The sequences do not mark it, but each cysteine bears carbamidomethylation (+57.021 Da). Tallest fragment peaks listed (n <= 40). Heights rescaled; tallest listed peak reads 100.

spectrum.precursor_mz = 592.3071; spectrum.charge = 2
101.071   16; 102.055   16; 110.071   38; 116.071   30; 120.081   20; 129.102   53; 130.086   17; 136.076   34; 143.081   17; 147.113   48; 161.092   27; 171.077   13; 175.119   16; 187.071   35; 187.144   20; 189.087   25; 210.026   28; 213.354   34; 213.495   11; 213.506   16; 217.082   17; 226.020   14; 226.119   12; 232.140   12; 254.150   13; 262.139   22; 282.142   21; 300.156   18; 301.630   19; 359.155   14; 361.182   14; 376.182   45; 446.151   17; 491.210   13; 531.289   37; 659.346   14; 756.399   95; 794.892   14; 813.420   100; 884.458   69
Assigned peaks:
175.119 → y1 +R
232.140 → y2 +G
361.182 → y3 +E
531.289 → y5 +GI
659.346 → y6 +Q
756.399 → y7 +P
813.420 → y8 +G
884.458 → y9 +A
187.071 → b2 +EG
300.156 → b3 +L
282.142 → b3-H2O
102.055 → a1
226.119 → internal PQ
101.071 → imm Q
Possible peptides:
* EGLAGPQGIEGR (very strong)
Modified residues: none
Share of listed intensity explained: 43%
Bond coverage: 9 of 11
Source protein: Collagen type I alpha 2 L homeolog isoform X1 (col1a2.L, A0A1L8FVR5)
Neutral mass: 1182.600 Da
Order not fixed by the main ion series: E1-G2, G8-I9

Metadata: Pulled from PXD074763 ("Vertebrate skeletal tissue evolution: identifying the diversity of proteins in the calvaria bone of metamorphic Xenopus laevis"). The sample was obtained from Xenopus laevis. enzyme=trypsin. The spectra were recorded on Q Exactive HF-X. Multiply charged fragments may be listed at their singly charged m/z, since the data were charge-deconvoluted.